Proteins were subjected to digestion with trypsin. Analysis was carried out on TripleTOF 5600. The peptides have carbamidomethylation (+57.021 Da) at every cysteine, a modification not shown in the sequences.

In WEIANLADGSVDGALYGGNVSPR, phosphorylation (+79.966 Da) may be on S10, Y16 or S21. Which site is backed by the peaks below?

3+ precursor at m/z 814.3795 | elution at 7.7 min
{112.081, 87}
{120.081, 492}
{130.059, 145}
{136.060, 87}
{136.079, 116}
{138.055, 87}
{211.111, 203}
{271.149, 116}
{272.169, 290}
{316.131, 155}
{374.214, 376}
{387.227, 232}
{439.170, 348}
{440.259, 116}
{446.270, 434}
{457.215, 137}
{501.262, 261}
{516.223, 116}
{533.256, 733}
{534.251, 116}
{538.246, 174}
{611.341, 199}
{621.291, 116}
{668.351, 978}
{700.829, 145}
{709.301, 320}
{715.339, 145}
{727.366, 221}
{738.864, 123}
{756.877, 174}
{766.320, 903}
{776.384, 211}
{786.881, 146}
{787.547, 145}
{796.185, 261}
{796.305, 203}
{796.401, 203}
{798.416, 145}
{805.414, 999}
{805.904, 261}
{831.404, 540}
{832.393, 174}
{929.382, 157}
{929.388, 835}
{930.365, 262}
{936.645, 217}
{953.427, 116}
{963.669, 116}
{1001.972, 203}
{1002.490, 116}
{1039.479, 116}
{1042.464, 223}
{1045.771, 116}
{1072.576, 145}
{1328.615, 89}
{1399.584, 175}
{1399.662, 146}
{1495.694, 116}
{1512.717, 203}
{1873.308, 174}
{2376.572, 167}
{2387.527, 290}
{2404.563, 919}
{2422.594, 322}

What is seen for y3 at 439.170, y6 at 709.301 and y7 at 766.320 fits S21 and does not fit Y16. Checked against y3 at 439.170, y7 at 766.320 and y8 at 929.388: S21 fits, no fit for S10. WEIANLADGSVDGALYGGNVS[+79.9663]PR, modified at S21.

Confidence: 0.99
Peaks accounted for: y7-98 (668.351), y7 (766.320), y8 (929.388), y8-98 (831.404), y3 (439.170), y6 (709.301), y2 (272.169), y9 (1042.464), b6 (727.366), b15 (1512.717), y4 (538.246), b2 (316.131), b14 (1399.662), b7 (798.416), y4-98 (440.259), b9-17 (953.427), b10-18 (1039.479), b15-17 (1495.694), b13 (1328.615)